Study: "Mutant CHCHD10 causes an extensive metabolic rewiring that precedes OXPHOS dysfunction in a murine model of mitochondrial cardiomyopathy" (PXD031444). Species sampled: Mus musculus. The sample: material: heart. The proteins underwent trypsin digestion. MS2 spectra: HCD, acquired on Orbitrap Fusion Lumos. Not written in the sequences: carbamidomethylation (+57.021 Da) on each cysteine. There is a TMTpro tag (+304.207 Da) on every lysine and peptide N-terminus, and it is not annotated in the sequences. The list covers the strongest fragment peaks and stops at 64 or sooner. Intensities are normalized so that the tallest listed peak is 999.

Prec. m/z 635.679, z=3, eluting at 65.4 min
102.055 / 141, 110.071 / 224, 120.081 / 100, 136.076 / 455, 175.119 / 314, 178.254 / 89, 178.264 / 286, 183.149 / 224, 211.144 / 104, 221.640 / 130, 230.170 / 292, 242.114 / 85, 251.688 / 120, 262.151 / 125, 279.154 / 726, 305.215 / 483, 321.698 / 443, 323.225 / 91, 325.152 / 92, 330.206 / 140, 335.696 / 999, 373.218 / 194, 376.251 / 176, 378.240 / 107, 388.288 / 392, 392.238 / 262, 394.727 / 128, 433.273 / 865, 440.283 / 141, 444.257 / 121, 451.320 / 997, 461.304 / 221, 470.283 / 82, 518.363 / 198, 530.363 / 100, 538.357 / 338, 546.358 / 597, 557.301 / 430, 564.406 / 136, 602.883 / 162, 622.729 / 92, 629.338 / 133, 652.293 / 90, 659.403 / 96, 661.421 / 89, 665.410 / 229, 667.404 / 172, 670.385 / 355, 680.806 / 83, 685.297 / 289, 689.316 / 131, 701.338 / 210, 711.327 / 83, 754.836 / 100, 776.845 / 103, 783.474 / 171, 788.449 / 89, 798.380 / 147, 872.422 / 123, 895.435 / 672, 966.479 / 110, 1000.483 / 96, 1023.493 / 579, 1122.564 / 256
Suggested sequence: HDLLVGAPLYMESR
Reliability: 99%
Alternative assignments: -
PTMs: only the fixed ones
Theoretical neutral mass: 1904.0151 Da
Matched intensity: 46%
What each peak is: {"175.119": "y1", "262.151": "y2", "685.297": "y5", "798.380": "y6", "895.435": "y7", "966.479": "y8", "1023.493": "y9", "1122.564": "y10", "221.640": "b1++", "557.301": "b2", "279.154": "b2++", "670.385": "b3", "335.696": "b3++", "783.474": "b4", "392.238": "b4++", "470.283": "b6++", "183.149": "PL-CO internal", "211.144": "PL internal", "102.055": "Imm-E", "110.071": "Imm-H", "136.076": "Imm-Y", "305.215": "cleaved tag"}